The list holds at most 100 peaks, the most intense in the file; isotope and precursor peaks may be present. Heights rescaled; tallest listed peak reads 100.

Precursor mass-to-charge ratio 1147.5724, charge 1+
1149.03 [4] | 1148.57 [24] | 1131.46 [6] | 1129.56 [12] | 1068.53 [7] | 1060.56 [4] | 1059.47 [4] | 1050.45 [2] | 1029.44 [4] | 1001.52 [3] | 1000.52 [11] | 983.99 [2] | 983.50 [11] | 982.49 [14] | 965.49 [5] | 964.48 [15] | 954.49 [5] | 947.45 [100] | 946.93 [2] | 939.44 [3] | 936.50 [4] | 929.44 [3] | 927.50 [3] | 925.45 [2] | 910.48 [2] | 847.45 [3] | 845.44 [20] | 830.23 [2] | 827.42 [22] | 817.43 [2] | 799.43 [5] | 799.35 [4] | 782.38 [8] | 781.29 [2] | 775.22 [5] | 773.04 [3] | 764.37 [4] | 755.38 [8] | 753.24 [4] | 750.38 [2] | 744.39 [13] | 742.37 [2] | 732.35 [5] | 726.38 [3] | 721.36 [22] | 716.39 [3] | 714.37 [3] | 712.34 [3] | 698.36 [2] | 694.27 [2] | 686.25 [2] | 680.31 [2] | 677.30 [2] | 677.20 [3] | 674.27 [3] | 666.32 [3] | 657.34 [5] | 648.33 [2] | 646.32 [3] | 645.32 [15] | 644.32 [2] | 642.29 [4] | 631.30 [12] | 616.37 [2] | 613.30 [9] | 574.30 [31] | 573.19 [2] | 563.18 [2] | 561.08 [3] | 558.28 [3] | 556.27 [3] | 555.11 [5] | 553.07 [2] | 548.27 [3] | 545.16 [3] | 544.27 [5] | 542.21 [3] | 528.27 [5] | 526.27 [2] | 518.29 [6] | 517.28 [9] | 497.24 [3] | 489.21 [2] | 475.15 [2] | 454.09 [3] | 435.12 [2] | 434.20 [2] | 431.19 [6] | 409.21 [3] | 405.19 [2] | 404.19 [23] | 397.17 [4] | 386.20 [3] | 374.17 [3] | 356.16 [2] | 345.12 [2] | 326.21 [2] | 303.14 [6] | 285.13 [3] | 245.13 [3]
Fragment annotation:
mz,ion
303.14,y2
356.16,internal PEF-18
374.17,internal PEF
404.19,y3
405.19,y3 isotope
431.19,internal PEFG
517.28,y4
518.29,y4 isotope
544.27,internal PEFGI
556.27,b5-18
574.30,b5
613.30,b6-18
631.30,b6
645.32,internal PEFGIT
646.32,internal PEFGIT isotope
716.39,a7
721.36,y6
726.38,b7-18
744.39,b7
817.43,a8
827.42,b8-18
845.44,b8
929.44,y8-18
947.45,y8
954.49,a9
964.48,b9-18
965.49,b9-18 isotope
982.49,b9
983.50,b9 isotope
1060.56,y9
1129.56,prec-18
Shortlist:
  SLPEFGITHF (very high)
Matched intensity: 61%
Cleavages seen: 8 of 9
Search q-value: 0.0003

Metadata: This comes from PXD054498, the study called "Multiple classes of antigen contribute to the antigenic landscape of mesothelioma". organism=Homo sapiens. Sample details: material: pleural effusion cells; clinical group: epithelioid malignant pleural mesothelioma; extract: HLA class I peptides (W6/32 immunoprecipitation). Which protease was used? None; the peptides were measured undigested. The mass spectrometer used for acquisition was Bruker Daltonics timsTOF series.